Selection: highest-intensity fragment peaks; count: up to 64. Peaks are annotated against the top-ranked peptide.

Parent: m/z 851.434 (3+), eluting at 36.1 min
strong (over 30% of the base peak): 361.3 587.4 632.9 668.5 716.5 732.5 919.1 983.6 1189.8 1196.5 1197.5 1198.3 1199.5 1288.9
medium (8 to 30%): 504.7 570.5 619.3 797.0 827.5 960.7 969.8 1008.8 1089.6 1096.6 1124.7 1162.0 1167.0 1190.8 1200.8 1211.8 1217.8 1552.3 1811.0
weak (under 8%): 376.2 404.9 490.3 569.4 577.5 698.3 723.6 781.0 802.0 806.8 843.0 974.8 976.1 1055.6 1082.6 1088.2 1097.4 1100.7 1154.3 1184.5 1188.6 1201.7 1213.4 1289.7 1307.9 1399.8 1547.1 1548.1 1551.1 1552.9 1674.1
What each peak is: 361.3 -> y2, 490.3 -> y3, 587.4 -> y4, 716.5 -> y5, 960.7 -> y7, 1089.6 -> y8, 1217.8 -> y9, 404.9 -> b2(2+), 1008.8 -> b4, 504.7 -> b4(2+), 632.9 -> b6(2+), 668.5 -> b7(2+), 732.5 -> b8(2+), 797.0 -> b9(2+), 919.1 -> b11(2+), 983.6 -> b12(2+), 1096.6 -> b14(2+), 1189.8 -> b15(2+), 570.5 -> y4-NH3, 827.5 -> y6-H2O, 1399.8 -> y11-NH3, 723.6 -> b8-H2O(2+), 974.8 -> b12-H2O(2+), 1307.9 -> a7
Candidate: [+304.2071]-AK[+304.2071]AEQQAQEDEEPEWR (confidence 99%)
PTMs: a TMTpro tag on the N-terminus and a TMTpro tag on K2
Bonds covered: 11 of 15
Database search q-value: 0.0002
Protein match: RalA-binding protein 1 (RALBP1, Q15311)
Position in protein: 599-614
Neutral mass: 2551.280 Da
Stretches of unproven order: A1-K2, A3-E4, D10-E11

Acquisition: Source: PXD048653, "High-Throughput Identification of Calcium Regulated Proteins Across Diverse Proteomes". This sample is of Homo sapiens origin. Digestion: trypsin. The instrument was Orbitrap Eclipse, and the fragmentation method was CID. Fragment masses are of low resolution, good to about 0.5 m/z.